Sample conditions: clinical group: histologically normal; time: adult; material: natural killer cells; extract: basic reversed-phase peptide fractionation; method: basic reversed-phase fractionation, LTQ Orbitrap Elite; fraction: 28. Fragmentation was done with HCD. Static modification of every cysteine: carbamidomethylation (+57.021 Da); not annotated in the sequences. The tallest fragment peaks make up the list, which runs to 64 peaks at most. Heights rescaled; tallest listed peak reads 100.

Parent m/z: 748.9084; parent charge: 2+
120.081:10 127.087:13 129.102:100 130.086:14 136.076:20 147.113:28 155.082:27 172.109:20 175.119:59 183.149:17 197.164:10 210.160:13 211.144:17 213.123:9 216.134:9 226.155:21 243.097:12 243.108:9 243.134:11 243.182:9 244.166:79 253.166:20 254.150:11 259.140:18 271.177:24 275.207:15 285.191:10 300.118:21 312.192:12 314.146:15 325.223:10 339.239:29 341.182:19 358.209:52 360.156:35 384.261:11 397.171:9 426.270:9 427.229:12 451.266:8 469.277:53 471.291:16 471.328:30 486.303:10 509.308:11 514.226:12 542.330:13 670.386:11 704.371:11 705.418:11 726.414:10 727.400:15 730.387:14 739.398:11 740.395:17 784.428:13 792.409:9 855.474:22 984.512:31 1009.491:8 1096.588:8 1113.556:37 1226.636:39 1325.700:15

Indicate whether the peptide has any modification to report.
Yes. Mods: carbamylation on the N-terminus.

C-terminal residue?
Lysine [K].

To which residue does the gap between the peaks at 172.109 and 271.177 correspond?
A difference of 99.068 is observed; it matches valine (V), residue mass 99.068.

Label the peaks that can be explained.
147.113 -> y1, 244.166 -> y2, 358.209 -> y3, 471.291 -> y4, 542.330 -> y5, 670.386 -> y6, 784.428 -> y7, 855.474 -> y8, 984.512 -> y9, 1113.556 -> y10, 1226.636 -> y11, 1325.700 -> y12, 172.109 -> b1, 271.177 -> b2, 384.261 -> b3, 129.102 -> y1-H2O, 130.086 -> y1-NH3, 226.155 -> y2-H2O, 341.182 -> y3-NH3, 253.166 -> b2-H2O, 254.150 -> b2-NH3, 1009.491 -> b9-NH3, 243.182 -> a2, 740.395 -> precursor-NH3++, 314.146 -> internal ANQ, 427.229 -> internal NQAI

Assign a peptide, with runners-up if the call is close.
* [Carbamyl]-KVLEEANQAINPK - 0.99

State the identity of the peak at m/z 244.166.
Ion y2 is the peak at m/z 244.166: the last 2 residues (PK), charge 1+.

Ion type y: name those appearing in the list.
y1, y2, y3, y4, y5, y6, y7, y8, y9, y10, y11 and y12.